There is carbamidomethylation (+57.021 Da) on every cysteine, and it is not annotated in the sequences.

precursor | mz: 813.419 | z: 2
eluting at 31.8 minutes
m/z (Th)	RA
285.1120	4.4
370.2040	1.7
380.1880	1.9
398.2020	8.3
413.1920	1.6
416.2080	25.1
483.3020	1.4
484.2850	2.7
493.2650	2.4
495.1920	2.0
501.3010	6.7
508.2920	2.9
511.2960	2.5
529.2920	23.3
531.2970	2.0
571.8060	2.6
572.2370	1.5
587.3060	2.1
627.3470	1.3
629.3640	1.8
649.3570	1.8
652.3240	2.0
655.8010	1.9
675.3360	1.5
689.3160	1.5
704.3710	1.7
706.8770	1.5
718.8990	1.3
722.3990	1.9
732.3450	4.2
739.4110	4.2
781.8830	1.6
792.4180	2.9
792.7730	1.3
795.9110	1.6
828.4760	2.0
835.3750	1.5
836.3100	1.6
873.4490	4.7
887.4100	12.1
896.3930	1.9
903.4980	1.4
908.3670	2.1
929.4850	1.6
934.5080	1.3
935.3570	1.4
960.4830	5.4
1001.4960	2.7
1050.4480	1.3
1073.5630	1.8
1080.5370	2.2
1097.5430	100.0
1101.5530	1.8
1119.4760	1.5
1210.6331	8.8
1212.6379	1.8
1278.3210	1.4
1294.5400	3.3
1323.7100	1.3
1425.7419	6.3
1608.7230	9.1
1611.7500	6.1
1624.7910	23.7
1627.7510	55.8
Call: NSTLIPLPDADENVK - 90%
Calculated mass: 1624.8308 Da
Bond coverage: 5 of 14
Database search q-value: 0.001
Peak identities:
675.3360	y6
887.4100	y8 +PD
1097.5430	y10 +PL
1210.6331	y11 +I
1323.7100	y12 +L
416.2080	b4
529.2920	b5 +I
1080.5370	y10-NH3
704.3710	y13-NH3++
398.2020	b4-H2O
511.2960	b5-H2O
722.3990	b7-NH3
501.3010	a5

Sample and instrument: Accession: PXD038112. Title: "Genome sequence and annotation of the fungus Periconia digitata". The sample was sourced from Periconia digitata. Recorded for this sample: strain: Y3 (CNCM I-4278); material: mycelium. Protease used: trypsin. MS used: timsTOF Pro.